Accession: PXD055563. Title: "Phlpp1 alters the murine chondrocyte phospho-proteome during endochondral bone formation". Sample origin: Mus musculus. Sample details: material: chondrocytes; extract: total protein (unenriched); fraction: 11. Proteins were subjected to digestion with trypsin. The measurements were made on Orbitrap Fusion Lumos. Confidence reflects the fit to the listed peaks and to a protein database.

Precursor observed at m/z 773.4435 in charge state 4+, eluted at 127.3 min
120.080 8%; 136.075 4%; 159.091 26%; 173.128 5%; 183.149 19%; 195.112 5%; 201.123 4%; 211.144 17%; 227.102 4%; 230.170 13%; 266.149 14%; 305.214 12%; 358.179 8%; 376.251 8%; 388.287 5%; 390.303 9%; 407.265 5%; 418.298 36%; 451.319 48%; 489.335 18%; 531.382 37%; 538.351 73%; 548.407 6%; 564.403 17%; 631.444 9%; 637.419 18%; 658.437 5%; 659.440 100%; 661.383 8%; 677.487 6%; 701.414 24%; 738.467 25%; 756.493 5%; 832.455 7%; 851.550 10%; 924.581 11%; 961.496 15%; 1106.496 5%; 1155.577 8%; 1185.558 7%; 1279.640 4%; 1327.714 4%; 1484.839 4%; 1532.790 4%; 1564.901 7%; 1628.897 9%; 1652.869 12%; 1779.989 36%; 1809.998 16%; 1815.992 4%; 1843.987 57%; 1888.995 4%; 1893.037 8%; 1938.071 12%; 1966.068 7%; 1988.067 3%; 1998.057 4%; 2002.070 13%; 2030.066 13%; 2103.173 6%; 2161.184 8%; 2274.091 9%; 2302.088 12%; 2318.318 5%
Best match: [TMTpro]-LLQPPAPIM[Oxidation]PLDTNWPLLTVSK[TMTpro] plus a sodium ion in place of a proton (+21.982 Da), site not determined
Estimated probability: 0.55
Runners-up: [TMTpro]-LLQPPAP[Oxidation]IMPLDTNWPLLTVSK[TMTpro] and a sodium ion in place of a proton (+21.982 Da), position not fixed by the fragments [0.20]; [TMTpro]-LLQPPAPIMP[Oxidation]LDTNWPLLTVSK[TMTpro] + a sodium ion in place of a proton (+21.982 Da) (site open) [0.10]
Too few site-determining ions to place the modification firmly.
Source protein: Coatomer subunit alpha (Copa, Q8CIE6)
Neutral mass: 3089.745 Da
What each peak is (first sequence): 159.091 = imm. W, 173.128 = int TV-28, 183.149 = int PI-28, 195.112 = int PP, 201.123 = int TV, 211.144 = int PI, 266.149 = int PPA, 305.214 = intact tag, 358.179 = int PIM[Oxidation], 390.303 = a_1, 418.298 = b_1, 451.319 = y_1, 531.382 = b_2, 538.351 = y_2, 631.444 = a_3, 637.419 = y_3, 659.440 = b_3, 738.467 = y_4, 756.493 = b_4, 851.550 = y_5, 924.581 = b_6, 1564.901 = b_12-64, 1628.897 = b_12, 1779.989 = b_14-64, 1809.998 = y_13, 1815.992 = a_14, 1843.987 = b_14, 1893.037 = y_14-64, 1966.068 = b_15-64, 2002.070 = a_15, 2030.066 = b_15, 2103.173 = y_16-64